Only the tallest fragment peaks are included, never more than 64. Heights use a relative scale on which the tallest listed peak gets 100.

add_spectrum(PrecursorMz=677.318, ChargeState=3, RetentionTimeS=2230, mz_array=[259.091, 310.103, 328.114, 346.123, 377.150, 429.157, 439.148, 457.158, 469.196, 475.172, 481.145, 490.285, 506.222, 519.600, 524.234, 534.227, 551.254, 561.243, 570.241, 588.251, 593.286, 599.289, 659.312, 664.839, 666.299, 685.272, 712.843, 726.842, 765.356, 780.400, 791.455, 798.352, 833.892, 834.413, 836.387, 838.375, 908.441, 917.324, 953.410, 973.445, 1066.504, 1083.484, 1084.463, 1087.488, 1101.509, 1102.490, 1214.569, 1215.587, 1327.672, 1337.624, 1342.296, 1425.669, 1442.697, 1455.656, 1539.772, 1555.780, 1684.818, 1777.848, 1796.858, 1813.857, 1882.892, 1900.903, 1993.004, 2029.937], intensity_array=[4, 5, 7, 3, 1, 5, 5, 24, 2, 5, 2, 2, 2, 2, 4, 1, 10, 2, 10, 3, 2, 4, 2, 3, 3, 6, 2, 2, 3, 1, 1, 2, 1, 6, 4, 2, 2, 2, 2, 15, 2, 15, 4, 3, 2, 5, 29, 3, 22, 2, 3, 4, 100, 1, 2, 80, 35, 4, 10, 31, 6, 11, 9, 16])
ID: ESEEIDLIQHAC[Carbamidomethyl]DITEK (confidence 99%)
Chemical formula: C84H136N22O34S | Matched intensity: 84% | Bonds covered: 12 of 16 | Protein: Xaa-Pro aminopeptidase (SAMN05444388_109128, A0A1M5S5B0) | Position in protein: 180-196 | Protein's organism: Flavobacterium johnsoniae | Order not fixed by the main ion series: C12-D13, I14-K17
Peak labels: 259.091 int(EE) | 328.114 b3-H2O | 346.123 b3 | 457.158 b4-H2O | 475.172 b4 | 490.285 y4 | 551.254 y9²⁺ | 570.241 b5-H2O | 588.251 b5 | 599.289 y10-NH3²⁺ | 685.272 b6-H2O | 712.843 y12-H2O²⁺ | 765.356 y6 | 798.352 b7-H2O | 834.413 y14-NH3²⁺ | 836.387 y7 | 973.445 y8 | 1083.484 y9-H2O | 1084.463 y9-NH3 | 1101.509 y9 | 1214.569 y10 | 1327.672 y11 | 1425.669 y12-NH3 | 1442.697 y12 | 1555.780 y13 | 1684.818 y14 | 1796.858 y15-NH3 | 1813.857 y15 | 1882.892 y16-H2O | 1900.903 y16 | 2029.937 parent

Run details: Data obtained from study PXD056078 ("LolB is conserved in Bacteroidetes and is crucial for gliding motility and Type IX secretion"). The sample material stems from Flavobacterium johnsoniae. The peptides come from proteins digested with trypsin. The spectra were recorded on timsTOF Pro.